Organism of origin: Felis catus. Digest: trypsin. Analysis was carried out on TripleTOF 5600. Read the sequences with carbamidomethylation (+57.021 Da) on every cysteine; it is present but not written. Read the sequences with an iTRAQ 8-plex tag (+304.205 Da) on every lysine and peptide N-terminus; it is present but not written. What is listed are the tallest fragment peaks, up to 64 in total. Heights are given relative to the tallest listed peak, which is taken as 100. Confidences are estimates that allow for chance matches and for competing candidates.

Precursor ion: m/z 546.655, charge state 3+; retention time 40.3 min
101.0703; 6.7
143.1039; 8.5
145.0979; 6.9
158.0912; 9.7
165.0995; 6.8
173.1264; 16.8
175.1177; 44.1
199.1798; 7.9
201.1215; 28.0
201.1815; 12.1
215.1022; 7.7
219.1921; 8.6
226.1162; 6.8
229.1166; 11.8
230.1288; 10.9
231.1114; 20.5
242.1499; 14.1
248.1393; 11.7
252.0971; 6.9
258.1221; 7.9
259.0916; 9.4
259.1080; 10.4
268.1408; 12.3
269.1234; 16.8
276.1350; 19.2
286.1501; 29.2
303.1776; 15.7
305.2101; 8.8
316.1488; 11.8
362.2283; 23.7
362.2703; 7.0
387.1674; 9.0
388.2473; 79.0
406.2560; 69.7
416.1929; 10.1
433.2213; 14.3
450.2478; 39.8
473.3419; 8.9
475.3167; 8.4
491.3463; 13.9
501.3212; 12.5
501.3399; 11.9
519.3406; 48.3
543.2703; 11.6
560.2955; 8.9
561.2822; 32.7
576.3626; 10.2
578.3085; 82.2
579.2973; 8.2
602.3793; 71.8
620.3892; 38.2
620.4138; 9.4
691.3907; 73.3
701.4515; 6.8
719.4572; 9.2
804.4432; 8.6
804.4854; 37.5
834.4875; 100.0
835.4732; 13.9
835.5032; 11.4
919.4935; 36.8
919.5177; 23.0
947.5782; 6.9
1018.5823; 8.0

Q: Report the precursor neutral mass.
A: A neutral mass of 1636.943 Da follows from (m/z − 1.00728) × 3.

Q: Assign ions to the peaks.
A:
101.0703	imm Q
158.0912	y1-NH3
175.1177	y1
201.1215	internal-TV
215.1022	internal-VD
229.1166	internal-DL
242.1499	internal-IQ
248.1393	internal-QF-CO
276.1350	internal-QF
286.1501	y2-NH3
303.1776	y2
305.2101	intact tag
316.1488	internal-TVD
406.2560	b1
433.2213	y3-NH3
450.2478	y3
491.3463	a2
501.3399	b2-H2O
519.3406	b2
560.2955	y4-H2O
561.2822	y4-NH3
578.3085	y4
602.3793	b3-H2O
620.3892	b3
691.3907	y5
701.4515	b4-H2O
719.4572	b4
804.4854	y6
834.4875	b5
919.4935	y7
947.5782	b6
1018.5823	y8

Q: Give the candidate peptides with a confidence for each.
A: TLTVDLIQFQR
ID confidence: 0.99

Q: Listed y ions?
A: y1, y2, y3, y4, y5, y6, y7 and y8.

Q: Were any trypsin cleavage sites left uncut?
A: Missed cleavages: none.

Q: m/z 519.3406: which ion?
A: The signal at m/z 519.3406 is annotated b2: the first 2 residues (TL), charge 1+.